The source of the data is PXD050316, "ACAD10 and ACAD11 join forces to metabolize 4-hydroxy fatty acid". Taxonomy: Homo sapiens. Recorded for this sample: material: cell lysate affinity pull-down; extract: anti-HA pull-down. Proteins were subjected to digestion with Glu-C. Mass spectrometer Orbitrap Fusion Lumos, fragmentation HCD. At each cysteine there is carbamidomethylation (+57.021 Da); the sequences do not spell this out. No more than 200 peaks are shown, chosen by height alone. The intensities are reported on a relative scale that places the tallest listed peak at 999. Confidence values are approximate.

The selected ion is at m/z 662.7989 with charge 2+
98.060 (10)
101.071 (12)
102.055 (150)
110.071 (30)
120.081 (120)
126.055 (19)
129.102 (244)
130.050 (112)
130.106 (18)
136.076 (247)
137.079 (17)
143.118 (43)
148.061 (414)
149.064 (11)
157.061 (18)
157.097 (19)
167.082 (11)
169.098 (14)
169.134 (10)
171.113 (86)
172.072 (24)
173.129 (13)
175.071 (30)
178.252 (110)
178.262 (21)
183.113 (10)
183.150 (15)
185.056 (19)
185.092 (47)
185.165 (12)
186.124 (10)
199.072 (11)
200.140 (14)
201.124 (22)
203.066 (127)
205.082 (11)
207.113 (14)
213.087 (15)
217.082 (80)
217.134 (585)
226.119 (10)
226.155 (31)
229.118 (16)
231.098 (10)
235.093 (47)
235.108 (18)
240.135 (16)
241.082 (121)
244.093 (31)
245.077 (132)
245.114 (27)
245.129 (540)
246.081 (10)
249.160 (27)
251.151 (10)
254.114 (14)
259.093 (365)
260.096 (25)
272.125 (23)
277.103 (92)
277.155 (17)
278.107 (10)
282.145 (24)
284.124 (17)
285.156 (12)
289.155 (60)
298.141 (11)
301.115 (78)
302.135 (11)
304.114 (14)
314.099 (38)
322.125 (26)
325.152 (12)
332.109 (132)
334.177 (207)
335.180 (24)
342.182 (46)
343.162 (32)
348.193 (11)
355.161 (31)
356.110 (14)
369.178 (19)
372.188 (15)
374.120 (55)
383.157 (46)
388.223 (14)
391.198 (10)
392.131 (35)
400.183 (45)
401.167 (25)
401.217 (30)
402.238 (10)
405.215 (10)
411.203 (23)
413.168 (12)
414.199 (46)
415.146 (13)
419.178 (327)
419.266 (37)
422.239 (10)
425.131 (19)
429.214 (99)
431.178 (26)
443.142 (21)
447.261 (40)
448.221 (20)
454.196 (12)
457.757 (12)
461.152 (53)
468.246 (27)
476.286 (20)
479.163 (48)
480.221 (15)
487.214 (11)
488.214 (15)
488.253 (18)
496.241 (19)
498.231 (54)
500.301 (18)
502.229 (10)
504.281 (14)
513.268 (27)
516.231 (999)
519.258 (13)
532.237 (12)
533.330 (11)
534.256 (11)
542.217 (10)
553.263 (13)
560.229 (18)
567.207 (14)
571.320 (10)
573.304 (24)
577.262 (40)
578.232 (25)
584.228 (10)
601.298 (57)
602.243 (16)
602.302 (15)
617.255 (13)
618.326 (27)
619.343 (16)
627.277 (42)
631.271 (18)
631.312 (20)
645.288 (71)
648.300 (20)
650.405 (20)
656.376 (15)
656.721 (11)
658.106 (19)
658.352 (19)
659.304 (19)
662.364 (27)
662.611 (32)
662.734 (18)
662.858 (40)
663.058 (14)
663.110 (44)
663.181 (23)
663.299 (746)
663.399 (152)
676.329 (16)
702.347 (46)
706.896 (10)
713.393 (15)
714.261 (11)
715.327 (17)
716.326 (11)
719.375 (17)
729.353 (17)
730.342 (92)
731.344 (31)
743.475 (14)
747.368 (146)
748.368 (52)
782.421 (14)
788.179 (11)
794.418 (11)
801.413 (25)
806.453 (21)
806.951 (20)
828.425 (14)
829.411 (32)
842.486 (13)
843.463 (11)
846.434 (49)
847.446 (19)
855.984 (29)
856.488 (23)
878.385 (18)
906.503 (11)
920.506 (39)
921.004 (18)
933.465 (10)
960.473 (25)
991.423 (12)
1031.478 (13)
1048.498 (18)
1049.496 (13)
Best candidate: VAYLGNEVSDEE [0.99]
Modifications: none
Chemical formula: C56H85N13O24
Calculated mass: 1323.5830 Da
Bonds covered: 10 of 11
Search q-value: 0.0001
Species: Homo sapiens
Observed mass: 1323.583 Da
Order not fixed by the main ion series: V1-A2
What each peak is: y1 148.061; y2 277.103; y3 392.131; y4 479.163; y5 578.232; y9 991.423; b2 171.113; b3 334.177; b4 447.261; b5 504.281; b6 618.326; b7 747.368; b8 846.434; b9 933.465; b10 1048.498; y1-H2O 130.050; y2-H2O 259.093; y3-H2O 374.120; y4-H2O 461.152; b6-NH3 601.298; b7-H2O 729.353; b7-NH3 730.342; b8-H2O 828.425; b8-NH3 829.411; b10-NH3 1031.478; a2 143.118; a4 419.266; a5 476.286; a7 719.375; internal-VSD-H2O 284.124; internal-LGN 285.156; internal-GNE 301.115; internal-VSD 302.135; internal-SDE-H2O 314.099; internal-NEV-H2O 325.152; internal-SDE 332.109; internal-NEV 343.162; internal-AYL 348.193; internal-GNEV 400.183; internal-AYLG 405.215; internal-LGNE 414.199; internal-EVSD 431.178; internal-YLGN 448.221; imm E 102.055; imm Y 136.076; imm Y iso1 137.079; y1 iso1 149.064; y2-H2O iso1 260.096; y2 iso1 278.107; b3 iso1 335.180; b6-NH3 iso1 602.302; b7-NH3 iso1 731.344; b7 iso1 748.368; b10 iso1 1049.496